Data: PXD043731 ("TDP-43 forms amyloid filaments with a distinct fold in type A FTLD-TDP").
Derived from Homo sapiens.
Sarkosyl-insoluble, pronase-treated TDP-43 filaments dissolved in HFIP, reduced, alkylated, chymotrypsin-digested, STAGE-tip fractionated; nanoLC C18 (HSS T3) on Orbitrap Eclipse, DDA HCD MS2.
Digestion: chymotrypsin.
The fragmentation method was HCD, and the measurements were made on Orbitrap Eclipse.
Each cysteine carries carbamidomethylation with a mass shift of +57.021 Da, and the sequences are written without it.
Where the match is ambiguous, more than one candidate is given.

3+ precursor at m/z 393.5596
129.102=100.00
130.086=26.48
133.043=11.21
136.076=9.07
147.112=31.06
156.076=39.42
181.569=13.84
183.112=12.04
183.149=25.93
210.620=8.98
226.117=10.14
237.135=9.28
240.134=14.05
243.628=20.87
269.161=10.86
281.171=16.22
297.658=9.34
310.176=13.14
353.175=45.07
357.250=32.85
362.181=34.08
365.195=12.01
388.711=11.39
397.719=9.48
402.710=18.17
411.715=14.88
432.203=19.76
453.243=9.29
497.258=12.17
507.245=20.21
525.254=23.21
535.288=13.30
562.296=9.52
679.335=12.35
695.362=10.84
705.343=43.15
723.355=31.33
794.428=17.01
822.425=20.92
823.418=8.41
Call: HRSGSPTVPIK
Est. probability: 0.90
Theoretical neutral mass: 1177.6568 Da | Share of listed intensity explained: 59% | Bond coverage: 4 of 10 | Source protein: Calcium/calmodulin-dependent protein kinase type II subunit delta (CAMK2D, Q13557) | Position in protein: 468-478 | Observed mass: 1177.657 Da
Interpreted peaks: y1-H2O (129.102) | y1-NH3 (130.086) | y1 (147.112) | b7-H2O^2 (353.175) | y3 (357.250) | b7^2 (362.181) | b8-H2O^2 (402.710) | b8^2 (411.715) | a5 (497.258) | b5-H2O (507.245) | b5 (525.254) | a7 (695.362) | b7-H2O (705.343) | b7 (723.355) | a8 (794.428) | b8 (822.425)